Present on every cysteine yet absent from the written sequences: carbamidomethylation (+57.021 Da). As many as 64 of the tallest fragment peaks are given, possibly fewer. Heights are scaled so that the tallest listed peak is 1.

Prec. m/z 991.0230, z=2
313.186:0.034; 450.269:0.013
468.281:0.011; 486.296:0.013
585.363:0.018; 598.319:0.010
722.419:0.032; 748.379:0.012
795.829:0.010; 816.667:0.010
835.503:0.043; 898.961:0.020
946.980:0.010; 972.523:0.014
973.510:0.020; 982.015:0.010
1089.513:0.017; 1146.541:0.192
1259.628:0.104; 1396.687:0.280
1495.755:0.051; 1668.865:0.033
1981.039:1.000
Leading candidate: LASTLVHLGEYQAAVDGAR[+10.0083] - 90%
Modified residues: a heavy SILAC label on R19
Chemical formula: C80[13C]6H139N21[15N]4O28
Theoretical neutral mass: 1980.0304 Da
Error: +0.5 ppm
Bonds covered: 8 of 18
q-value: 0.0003
Source protein: Clathrin heavy chain 1 (CLTC, Q00610)
Organism: Homo sapiens
Residues the ladder does not order: L1-L5, E10-A13, A14-D16, G17-A18
Assignments: precursor (1981.039) | y_13 (1396.687) | y_11 (1146.541) | y_12 (1259.628) | y_14 (1495.755) | b_8 (835.503) | y_3 (313.186) | b_16 (1668.865) | b_7 (722.419) | b_18(2+) (898.961) | b_6 (585.363) | y_10 (1089.513) | b_5 (486.296) | y_14(2+) (748.379) | b_5-H2O (468.281) | precursor-H2O(2+) (982.015) | y_6 (598.319)

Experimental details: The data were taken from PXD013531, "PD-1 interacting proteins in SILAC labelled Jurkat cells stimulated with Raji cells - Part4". The sample was taken from Homo sapiens. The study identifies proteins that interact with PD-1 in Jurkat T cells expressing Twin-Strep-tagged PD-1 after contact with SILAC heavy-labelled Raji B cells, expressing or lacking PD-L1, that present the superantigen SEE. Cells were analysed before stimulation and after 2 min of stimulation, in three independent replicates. The sample: strain: Jurkat T cells with heavy-labelled Raji B cells; material: PD-1-OST affinity-purified complexes from cell lysate; extract: Strep-Tactin affinity purification. The proteins underwent trypsin digestion. What were the spectra measured on? Orbitrap Fusion Lumos. The peak lists were processed by MaxQuant, which moves fragments of known charge to their 1+ m/z.